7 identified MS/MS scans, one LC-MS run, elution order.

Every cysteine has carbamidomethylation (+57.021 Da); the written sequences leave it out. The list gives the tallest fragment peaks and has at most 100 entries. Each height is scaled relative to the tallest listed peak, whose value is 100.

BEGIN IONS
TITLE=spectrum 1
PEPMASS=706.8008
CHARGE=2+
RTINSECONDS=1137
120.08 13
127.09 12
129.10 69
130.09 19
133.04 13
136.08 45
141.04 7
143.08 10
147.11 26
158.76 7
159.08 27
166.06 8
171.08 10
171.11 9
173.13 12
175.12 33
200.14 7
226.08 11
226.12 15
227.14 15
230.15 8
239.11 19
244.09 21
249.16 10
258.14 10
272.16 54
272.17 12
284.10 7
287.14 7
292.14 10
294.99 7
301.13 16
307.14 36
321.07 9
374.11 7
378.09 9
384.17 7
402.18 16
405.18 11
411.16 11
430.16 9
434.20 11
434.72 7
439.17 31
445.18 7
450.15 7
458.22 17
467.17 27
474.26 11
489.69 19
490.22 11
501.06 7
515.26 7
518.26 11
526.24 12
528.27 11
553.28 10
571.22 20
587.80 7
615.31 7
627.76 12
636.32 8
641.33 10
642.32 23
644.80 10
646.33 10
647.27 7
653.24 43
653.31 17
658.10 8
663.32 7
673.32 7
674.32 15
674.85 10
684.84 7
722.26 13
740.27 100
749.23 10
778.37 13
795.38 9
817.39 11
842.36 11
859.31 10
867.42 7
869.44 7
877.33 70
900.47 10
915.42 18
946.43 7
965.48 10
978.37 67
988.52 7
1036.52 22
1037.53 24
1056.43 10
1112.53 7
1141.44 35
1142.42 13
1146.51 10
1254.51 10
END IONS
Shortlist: {"TGLYTHSGECCK": 0.99}
Calculated mass: 1411.5860 Da
Protein: Tumor necrosis factor receptor superfamily member 16 (NGFR, P08138)
Species: Homo sapiens
Identified fragments: [(147.11, "y_1 +K"), (307.14, "y_2 +C"), (467.17, "y_3 +C"), (653.24, "y_5 +GE"), (740.27, "y_6 +S"), (877.33, "y_7 +H"), (439.17, "y_7(2+)"), (978.37, "y_8 +T"), (489.69, "y_8(2+)"), (1141.44, "y_9 +Y"), (571.22, "y_9(2+)"), (627.76, "y_10(2+) +L"), (159.08, "b_2 +TG"), (272.16, "b_3 +L"), (817.39, "b_8"), (946.43, "b_9 +E"), (129.10, "y_1-H2O"), (130.09, "y_1-NH3"), (450.15, "y_3-NH3"), (722.26, "y_6-H2O"), (859.31, "y_7-H2O"), (430.16, "y_7-H2O(2+)"), (647.27, "y_11-H2O(2+)"), (518.26, "b_5-H2O"), (171.11, "internal GL"), (239.11, "internal TH"), (321.07, "internal CC"), (384.17, "internal YTH-H2O"), (402.18, "internal YTH"), (411.16, "internal HSGE"), (515.26, "internal LYTH"), (133.04, "C(cam) immonium"), (136.08, "Y immonium")]

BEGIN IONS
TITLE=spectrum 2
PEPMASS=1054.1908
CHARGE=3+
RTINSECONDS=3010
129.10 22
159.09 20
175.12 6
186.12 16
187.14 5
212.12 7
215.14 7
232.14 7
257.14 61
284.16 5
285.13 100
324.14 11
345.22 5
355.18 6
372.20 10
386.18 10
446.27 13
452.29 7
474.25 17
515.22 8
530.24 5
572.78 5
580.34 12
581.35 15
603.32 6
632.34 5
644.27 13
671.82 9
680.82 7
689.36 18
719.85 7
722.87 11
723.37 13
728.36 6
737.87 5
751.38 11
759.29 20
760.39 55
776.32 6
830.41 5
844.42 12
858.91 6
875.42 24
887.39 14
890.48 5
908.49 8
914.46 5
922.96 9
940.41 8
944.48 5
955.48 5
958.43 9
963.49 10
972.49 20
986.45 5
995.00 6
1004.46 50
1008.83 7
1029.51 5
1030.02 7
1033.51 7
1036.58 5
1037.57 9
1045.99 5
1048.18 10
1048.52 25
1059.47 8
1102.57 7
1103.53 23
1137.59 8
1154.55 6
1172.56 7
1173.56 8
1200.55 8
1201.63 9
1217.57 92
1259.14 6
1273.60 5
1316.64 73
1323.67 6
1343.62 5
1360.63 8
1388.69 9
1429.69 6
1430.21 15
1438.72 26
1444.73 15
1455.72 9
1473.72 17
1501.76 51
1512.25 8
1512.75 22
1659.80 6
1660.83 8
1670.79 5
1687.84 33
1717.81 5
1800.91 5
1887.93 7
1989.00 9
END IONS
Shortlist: {"HFTEEDKATITSLWGKVNVEDAGGETLGR": 0.99}
Calculated mass: 3159.5473 Da
Identified fragments: [(175.12, "y_1 +R"), (232.14, "y_2 +G"), (345.22, "y_3 +L"), (446.27, "y_4 +T"), (632.34, "y_6 +GE"), (689.36, "y_7 +G"), (760.39, "y_8 +A"), (875.42, "y_9 +D"), (1004.46, "y_10 +E"), (1103.53, "y_11 +V"), (1217.57, "y_12 +N"), (1316.64, "y_13 +V"), (1444.73, "y_14 +K"), (722.87, "y_14(2+)"), (1501.76, "y_15 +G"), (751.38, "y_15(2+)"), (1687.84, "y_16 +W"), (844.42, "y_16(2+)"), (1800.91, "y_17 +L"), (944.48, "y_18(2+) +S"), (1989.00, "y_19 +T"), (995.00, "y_19(2+)"), (1137.59, "y_22(2+) +ATI"), (1201.63, "y_23(2+) +K"), (1259.14, "y_24(2+) +D"), (1323.67, "y_25(2+) +E"), (1438.72, "y_27(2+) +TE"), (1512.25, "y_28(2+) +F"), (285.13, "b_2 +HF"), (386.18, "b_3 +T"), (515.22, "b_4 +E"), (644.27, "b_5 +E"), (759.29, "b_6 +D"), (887.39, "b_7 +K"), (958.43, "b_8 +A"), (1059.47, "b_9 +T"), (530.24, "b_9(2+)"), (1172.56, "b_10 +I"), (1273.60, "b_11 +T"), (1360.63, "b_12 +S"), (680.82, "b_12(2+)"), (1473.72, "b_13 +L"), (1659.80, "b_14 +W"), (830.41, "b_14(2+)"), (858.91, "b_15(2+) +G"), (922.96, "b_16(2+) +K"), (972.49, "b_17(2+) +V"), (1029.51, "b_18(2+) +N"), (986.45, "y_10-H2O"), (1200.55, "y_12-NH3"), (1670.79, "y_16-NH3"), (1430.21, "y_27-NH3(2+)"), (940.41, "b_8-H2O"), (1154.55, "b_10-H2O"), (1343.62, "b_12-NH3"), (671.82, "b_12-H2O(2+)"), (1455.72, "b_13-H2O"), (728.36, "b_13-H2O(2+)"), (914.46, "b_16-NH3(2+)"), (963.49, "b_17-H2O(2+)"), (257.14, "a_2"), (1048.18, "precursor-H2O(3+)"), (1048.52, "precursor-NH3(3+)"), (186.12, "internal GK"), (187.14, "internal TI-CO"), (215.14, "internal TI"), (372.20, "internal WGK"), (159.09, "W immonium"), (723.37, "y_14(2+)+i"), (1030.02, "b_18(2+)+i"), (1173.56, "b_10+i"), (1512.75, "y_28(2+)+i")]

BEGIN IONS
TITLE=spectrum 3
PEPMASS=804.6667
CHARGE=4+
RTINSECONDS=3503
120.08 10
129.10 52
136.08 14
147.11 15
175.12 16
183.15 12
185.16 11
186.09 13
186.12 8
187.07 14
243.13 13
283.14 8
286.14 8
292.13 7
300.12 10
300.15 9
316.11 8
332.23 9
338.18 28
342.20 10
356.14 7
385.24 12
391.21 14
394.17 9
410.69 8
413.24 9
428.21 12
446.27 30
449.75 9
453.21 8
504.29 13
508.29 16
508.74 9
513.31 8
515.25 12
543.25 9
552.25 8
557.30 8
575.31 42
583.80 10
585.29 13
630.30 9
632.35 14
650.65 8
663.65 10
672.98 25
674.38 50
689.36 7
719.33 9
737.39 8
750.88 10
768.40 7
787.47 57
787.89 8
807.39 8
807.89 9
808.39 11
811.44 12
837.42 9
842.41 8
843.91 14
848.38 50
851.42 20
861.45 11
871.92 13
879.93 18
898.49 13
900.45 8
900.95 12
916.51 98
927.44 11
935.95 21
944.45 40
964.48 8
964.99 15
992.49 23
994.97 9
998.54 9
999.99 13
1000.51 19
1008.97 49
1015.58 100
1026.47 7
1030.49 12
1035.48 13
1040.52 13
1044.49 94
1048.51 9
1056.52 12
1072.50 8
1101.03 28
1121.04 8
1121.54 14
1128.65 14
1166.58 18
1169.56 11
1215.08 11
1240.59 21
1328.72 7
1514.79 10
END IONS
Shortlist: {"PSDKSGFEPASLKEEVGEEAIVELVENGKK": 0.99}
Calculated mass: 3214.6245 Da
Protein: Myosin-9 (MYH9, P35579)
Species: Homo sapiens
Identified fragments: [(147.11, "y_1 +K"), (332.23, "y_3 +GK"), (446.27, "y_4 +N"), (575.31, "y_5 +E"), (674.38, "y_6 +V"), (787.47, "y_7 +L"), (916.51, "y_8 +E"), (1015.58, "y_9 +V"), (508.29, "y_9(2+)"), (1128.65, "y_10 +I"), (1514.79, "y_14"), (300.12, "b_3 +PSD"), (428.21, "b_4 +K"), (515.25, "b_5 +S"), (719.33, "b_7 +GF"), (848.38, "b_8 +E"), (508.74, "b_10(2+) +PA"), (552.25, "b_11(2+) +S"), (851.42, "b_16(2+)"), (879.93, "b_17(2+) +G"), (944.45, "b_18(2+) +E"), (1008.97, "b_19(2+) +E"), (672.98, "b_19(3+)"), (1044.49, "b_20(2+) +A"), (1101.03, "b_21(2+) +I"), (1215.08, "b_23(2+) +VE"), (129.10, "y_1-H2O"), (557.30, "y_5-H2O"), (898.49, "y_8-H2O"), (449.75, "y_8-H2O(2+)"), (998.54, "y_9-NH3"), (543.25, "b_11-H2O(2+)"), (842.41, "b_16-H2O(2+)"), (1035.48, "b_20-H2O(2+)"), (186.12, "internal GK"), (187.07, "internal GE"), (243.13, "internal EL"), (286.14, "internal EVG"), (292.13, "internal SGF"), (316.11, "internal GEE"), (342.20, "internal IVE"), (413.24, "internal EAIV"), (120.08, "F immonium")]

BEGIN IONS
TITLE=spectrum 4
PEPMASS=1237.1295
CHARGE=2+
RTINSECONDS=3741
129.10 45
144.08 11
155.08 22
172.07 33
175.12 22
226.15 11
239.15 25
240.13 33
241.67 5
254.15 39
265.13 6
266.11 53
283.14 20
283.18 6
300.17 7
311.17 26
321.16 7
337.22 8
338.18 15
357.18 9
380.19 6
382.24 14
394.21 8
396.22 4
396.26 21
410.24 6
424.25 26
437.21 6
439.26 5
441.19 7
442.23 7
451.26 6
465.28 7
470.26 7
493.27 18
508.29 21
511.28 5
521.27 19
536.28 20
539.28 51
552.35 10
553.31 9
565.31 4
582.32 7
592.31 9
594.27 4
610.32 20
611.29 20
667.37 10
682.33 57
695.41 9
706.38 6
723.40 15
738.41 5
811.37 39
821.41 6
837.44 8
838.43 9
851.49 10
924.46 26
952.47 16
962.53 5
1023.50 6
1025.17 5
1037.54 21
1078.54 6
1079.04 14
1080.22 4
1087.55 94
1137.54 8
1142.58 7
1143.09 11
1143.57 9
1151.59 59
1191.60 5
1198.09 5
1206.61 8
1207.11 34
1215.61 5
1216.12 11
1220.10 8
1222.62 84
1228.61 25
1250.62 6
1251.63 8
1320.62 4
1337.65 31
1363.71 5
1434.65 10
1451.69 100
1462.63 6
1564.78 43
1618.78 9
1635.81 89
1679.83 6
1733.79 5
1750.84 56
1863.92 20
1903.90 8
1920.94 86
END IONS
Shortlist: {"(+43.01)-QKPGVGLDAINDANLLEACIYR": 0.95}
Calculated mass: 2472.2431 Da
Protein: Farnesyl pyrophosphate synthase (FDPS, P14324)
Species: Homo sapiens
Identified fragments: [(175.12, "y_1 +R"), (338.18, "y_2 +Y"), (451.26, "y_3 +I"), (611.29, "y_4 +C"), (682.33, "y_5 +A"), (811.37, "y_6 +E"), (924.46, "y_7 +L"), (1037.54, "y_8 +L"), (1151.59, "y_9 +N"), (1222.62, "y_10 +A"), (1337.65, "y_11 +D"), (1451.69, "y_12 +N"), (1564.78, "y_13 +I"), (1635.81, "y_14 +A"), (1750.84, "y_15 +D"), (1863.92, "y_16 +L"), (1920.94, "y_17 +G"), (1087.55, "y_20(2+) +PGV"), (172.07, "b_1 +(+43.01)-Q"), (300.17, "b_2 +K"), (553.31, "b_5 +PGV"), (838.43, "b_8 +GLD"), (1251.63, "b_12"), (321.16, "y_2-NH3"), (594.27, "y_4-NH3"), (1320.62, "y_11-NH3"), (1618.78, "y_14-NH3"), (1903.90, "y_17-NH3"), (952.47, "y_17-NH3(2+)"), (1078.54, "y_20-H2O(2+)"), (1079.04, "y_20-NH3(2+)"), (1143.09, "y_21-NH3(2+)"), (283.14, "b_2-NH3"), (380.19, "b_3-NH3"), (437.21, "b_4-NH3"), (536.28, "b_5-NH3"), (706.38, "b_7-NH3"), (821.41, "b_8-NH3"), (144.08, "a_1"), (1228.61, "precursor-NH3(2+)"), (155.08, "internal PG"), (226.15, "internal KP"), (254.15, "internal PGV"), (283.18, "internal KPG"), (311.17, "internal PGVG"), (357.18, "internal GLDA"), (382.24, "internal KPGV"), (424.25, "internal PGVGL"), (470.26, "internal NLLE"), (539.28, "internal PGVGLD")]

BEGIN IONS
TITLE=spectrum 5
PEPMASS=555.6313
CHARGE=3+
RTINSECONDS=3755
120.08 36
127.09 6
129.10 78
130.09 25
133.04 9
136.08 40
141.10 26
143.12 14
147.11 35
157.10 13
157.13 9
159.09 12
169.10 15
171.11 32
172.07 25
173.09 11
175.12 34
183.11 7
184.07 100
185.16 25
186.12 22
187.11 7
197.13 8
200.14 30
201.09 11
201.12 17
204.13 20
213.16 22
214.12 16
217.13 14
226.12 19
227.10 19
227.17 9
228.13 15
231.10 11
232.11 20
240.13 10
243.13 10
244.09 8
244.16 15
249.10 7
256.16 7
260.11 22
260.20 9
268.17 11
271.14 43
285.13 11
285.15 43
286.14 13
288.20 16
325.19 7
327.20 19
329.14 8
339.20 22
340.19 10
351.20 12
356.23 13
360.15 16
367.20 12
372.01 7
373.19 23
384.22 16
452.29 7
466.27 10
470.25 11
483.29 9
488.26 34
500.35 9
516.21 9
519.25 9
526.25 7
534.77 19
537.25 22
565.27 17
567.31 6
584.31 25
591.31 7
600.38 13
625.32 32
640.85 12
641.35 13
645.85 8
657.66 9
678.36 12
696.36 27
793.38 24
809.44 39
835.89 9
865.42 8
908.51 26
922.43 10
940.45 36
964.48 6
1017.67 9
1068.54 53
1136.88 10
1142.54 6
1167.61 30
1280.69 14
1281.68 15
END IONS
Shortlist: {"LGNVLVCVLAHHFGK at M+1": 0.85}
Calculated mass: 1662.9028 Da
Protein: Hemoglobin subunit beta (HBB, P68871)
Species: Homo sapiens
Identified fragments: [(147.11, "y_1 +K"), (204.13, "y_2 +G"), (351.20, "y_3 +F"), (488.26, "y_4 +H"), (625.32, "y_5 +H"), (696.36, "y_6 +A"), (809.44, "y_7 +L"), (908.51, "y_8 +V"), (1068.54, "y_9 +C"), (534.77, "y_9(2+)"), (1167.61, "y_10 +V"), (584.31, "y_10(2+)"), (1280.69, "y_11 +L"), (640.85, "y_11(2+)"), (171.11, "b_2 +LG"), (285.15, "b_3 +N"), (384.22, "b_4 +V"), (129.10, "y_1-H2O"), (130.09, "y_1-NH3"), (186.12, "y_2-H2O"), (187.11, "y_2-NH3"), (470.25, "y_4-H2O"), (526.25, "y_9-NH3(2+)"), (367.20, "b_4-NH3"), (143.12, "a_2"), (356.23, "a_4"), (271.14, "internal GNV"), (327.20, "internal NVL"), (373.19, "internal LVC"), (120.08, "F immonium"), (133.04, "C(cam) immonium"), (641.35, "y_11(2+)+i"), (1281.68, "y_11+i")]

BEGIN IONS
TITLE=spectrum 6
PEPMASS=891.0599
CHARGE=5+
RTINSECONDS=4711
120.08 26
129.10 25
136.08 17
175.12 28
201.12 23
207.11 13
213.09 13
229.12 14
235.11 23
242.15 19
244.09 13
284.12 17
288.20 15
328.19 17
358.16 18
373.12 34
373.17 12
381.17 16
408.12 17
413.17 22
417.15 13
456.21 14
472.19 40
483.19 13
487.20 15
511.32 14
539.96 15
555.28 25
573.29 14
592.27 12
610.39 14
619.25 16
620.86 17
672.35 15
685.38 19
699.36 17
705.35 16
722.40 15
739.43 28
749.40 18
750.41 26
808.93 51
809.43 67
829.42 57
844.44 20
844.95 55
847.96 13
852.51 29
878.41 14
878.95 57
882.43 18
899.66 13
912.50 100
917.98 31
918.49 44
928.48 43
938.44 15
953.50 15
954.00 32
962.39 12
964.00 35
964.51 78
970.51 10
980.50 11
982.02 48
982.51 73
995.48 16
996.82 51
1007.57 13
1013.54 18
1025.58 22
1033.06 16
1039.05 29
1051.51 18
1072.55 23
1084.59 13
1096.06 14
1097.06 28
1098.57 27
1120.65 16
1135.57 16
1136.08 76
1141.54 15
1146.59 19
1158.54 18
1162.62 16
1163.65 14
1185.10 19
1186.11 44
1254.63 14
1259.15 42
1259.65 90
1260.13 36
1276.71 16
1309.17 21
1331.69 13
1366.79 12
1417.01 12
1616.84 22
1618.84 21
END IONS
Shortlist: {"LGLQVVELPADESLPDCVFVEDVAVVCEETALITRPGAPSR": 0.90}
Calculated mass: 4450.2400 Da
Identified fragments: [(175.12, "y_1 +R"), (749.40, "y_14(2+)"), (829.42, "y_15(2+) +C"), (878.95, "y_16(2+) +V"), (928.48, "y_17(2+) +V"), (964.00, "y_18(2+) +A"), (1013.54, "y_19(2+) +V"), (1135.57, "y_21(2+) +ED"), (1185.10, "y_22(2+) +V"), (511.32, "b_5"), (610.39, "b_6 +V"), (739.43, "b_7 +E"), (852.51, "b_8 +L"), (207.11, "y_4-NH3(2+)"), (1120.65, "y_11-H2O"), (722.40, "b_7-NH3"), (120.08, "F immonium"), (964.51, "y_18(2+)+i")]

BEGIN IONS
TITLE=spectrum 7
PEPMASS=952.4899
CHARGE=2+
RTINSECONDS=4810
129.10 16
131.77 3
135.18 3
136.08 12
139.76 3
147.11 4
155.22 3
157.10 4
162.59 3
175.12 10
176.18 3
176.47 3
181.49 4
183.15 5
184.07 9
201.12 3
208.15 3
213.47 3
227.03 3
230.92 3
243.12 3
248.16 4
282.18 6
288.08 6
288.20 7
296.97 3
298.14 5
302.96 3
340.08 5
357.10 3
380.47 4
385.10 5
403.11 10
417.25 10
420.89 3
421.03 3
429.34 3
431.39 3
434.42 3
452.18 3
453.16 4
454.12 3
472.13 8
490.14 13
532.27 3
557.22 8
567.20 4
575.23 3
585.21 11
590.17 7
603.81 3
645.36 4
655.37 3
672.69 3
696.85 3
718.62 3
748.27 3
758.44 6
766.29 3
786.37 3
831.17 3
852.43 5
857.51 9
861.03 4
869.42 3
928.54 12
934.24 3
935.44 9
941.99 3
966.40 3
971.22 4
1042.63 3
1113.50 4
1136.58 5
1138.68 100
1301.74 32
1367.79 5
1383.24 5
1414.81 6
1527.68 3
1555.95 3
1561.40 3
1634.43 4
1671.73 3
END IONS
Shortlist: {"DGDDSLYPIAVLIDELR": 0.99}
Calculated mass: 1902.9575 Da
Identified fragments: [(175.12, "y_1 +R"), (288.20, "y_2 +L"), (417.25, "y_3 +E"), (532.27, "y_4 +D"), (645.36, "y_5 +I"), (758.44, "y_6 +L"), (857.51, "y_7 +V"), (928.54, "y_8 +A"), (1138.68, "y_10 +PI"), (1301.74, "y_11 +Y"), (1414.81, "y_12 +L"), (288.08, "b_3 +DGD"), (403.11, "b_4 +D"), (490.14, "b_5 +S"), (766.29, "b_7 +LY"), (385.10, "b_4-H2O"), (472.13, "b_5-H2O"), (585.21, "b_6-H2O"), (748.27, "b_7-H2O"), (201.12, "internal SL"), (282.18, "internal PIA"), (136.08, "Y immonium")]

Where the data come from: The sample was prepared from Homo sapiens. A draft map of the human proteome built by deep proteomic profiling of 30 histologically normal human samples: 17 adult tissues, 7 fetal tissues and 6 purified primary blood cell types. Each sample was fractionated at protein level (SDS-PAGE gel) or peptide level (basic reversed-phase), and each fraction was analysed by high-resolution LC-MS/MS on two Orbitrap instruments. Fragmentation was done with HCD.